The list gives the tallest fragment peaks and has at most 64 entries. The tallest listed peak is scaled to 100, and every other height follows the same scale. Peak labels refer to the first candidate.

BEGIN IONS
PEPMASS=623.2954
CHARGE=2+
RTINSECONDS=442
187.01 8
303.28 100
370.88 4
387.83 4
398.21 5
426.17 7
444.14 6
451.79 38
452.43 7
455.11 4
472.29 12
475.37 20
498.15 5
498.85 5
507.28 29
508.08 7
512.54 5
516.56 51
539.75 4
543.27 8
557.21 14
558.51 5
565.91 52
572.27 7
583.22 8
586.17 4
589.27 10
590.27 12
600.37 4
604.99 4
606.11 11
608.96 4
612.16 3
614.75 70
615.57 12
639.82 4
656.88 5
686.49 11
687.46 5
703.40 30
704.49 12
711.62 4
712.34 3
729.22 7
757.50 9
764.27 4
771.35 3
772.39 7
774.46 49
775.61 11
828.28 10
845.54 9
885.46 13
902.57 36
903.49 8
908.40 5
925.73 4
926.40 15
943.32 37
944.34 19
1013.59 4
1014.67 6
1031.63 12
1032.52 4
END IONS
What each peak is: 303.28: y2 +KR; 475.37: y4 +GD; 589.27: y5 +N; 703.40: y6 +N; 774.46: y7 +A; 387.83: y7++; 845.54: y8 +A; 902.57: y9 +G; 451.79: y9++; 1031.63: y10 +E; 516.56: y10++; 565.91: y11++ +V; 472.29: b5; 543.27: b6 +A; 771.35: b8 +NN; 828.28: b9 +G; 943.32: b10 +D; 572.27: y5-NH3; 686.49: y6-NH3; 757.50: y7-NH3; 885.46: y9-NH3; 1013.59: y10-H2O; 1014.67: y10-NH3; 507.28: y10-H2O++; 926.40: b10-NH3; 187.01: a2; 444.14: a5; 614.75: precursor-H2O++; 687.46: y6-NH3 13C; 704.49: y6 13C; 775.61: y7 13C; 903.49: y9 13C; 944.34: b10 13C; 1032.52: y10 13C
Call: DVEGAANNGDKR
Certainty: firm, 99%
PTMs: none
Calculated mass: 1244.5745 Da
Explained intensity: 81%
Backbone bonds with an ion: 10 of 11
Organism: Acetobacterium wieringae
Observed mass: 1244.576 Da
Residues whose order the peaks leave open: K11-R12

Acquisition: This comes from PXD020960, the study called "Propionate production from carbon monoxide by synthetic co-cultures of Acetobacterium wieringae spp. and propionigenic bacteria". The study's record names Acetobacterium wieringae and Anaerotignum neopropionicum DSM 3847. The sample: strain: Acetobacterium wieringae strain JM + Anaerotignum neopropionicum DSM 3847; material: cell pellet; treatment: carbon monoxide with 20 mM acetate; medium: basal medium with 1 mM formate, 0.1 g/L yeast extract, 20 mM acetate, CO/N2/CO2 (50:30:20) headspace; time: day 4; extract: SDS lysate, in-gel trypsin digest; fraction: gel slice 2. Digestion was done with trypsin. Fragmentation by CID; spectra measured on LTQ Orbitrap. MS2 resolution: low (0.5 m/z tolerance).